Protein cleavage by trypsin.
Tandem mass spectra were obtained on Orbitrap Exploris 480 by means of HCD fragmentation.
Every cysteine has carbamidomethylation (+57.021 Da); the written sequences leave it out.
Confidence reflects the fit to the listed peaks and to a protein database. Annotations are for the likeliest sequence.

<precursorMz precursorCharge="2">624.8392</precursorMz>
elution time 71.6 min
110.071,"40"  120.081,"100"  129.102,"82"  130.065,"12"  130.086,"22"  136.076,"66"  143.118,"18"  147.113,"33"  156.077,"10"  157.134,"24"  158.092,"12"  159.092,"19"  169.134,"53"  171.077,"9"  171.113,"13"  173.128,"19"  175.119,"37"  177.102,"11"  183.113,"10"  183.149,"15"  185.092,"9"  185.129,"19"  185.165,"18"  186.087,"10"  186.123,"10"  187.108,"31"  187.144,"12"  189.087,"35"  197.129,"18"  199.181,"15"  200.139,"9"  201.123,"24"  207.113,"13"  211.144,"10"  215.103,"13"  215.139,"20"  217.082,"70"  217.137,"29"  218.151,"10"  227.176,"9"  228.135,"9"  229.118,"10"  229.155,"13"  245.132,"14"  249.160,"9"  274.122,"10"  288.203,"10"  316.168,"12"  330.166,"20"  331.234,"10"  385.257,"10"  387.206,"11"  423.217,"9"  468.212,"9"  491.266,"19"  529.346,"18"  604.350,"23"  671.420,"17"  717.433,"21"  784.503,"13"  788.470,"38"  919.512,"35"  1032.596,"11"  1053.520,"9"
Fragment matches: [(147.113, "y1"), (218.151, "y2"), (331.234, "y3"), (491.266, "y4"), (604.350, "y5"), (717.433, "y6"), (788.470, "y7"), (919.512, "y8"), (1032.596, "y9"), (217.082, "b2"), (330.166, "b3"), (129.102, "y1-H2O"), (130.086, "y1-NH3"), (200.139, "y2-H2O"), (201.123, "y2-NH3"), (189.087, "a2"), (316.168, "int IMA"), (387.206, "int ILC")]
Possible sequences: {"SEIMAILCLAK": "almost certain"}
Calculated monoisotopic mass: 1247.6618 Da
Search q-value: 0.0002
Precursor neutral mass: 1247.664 Da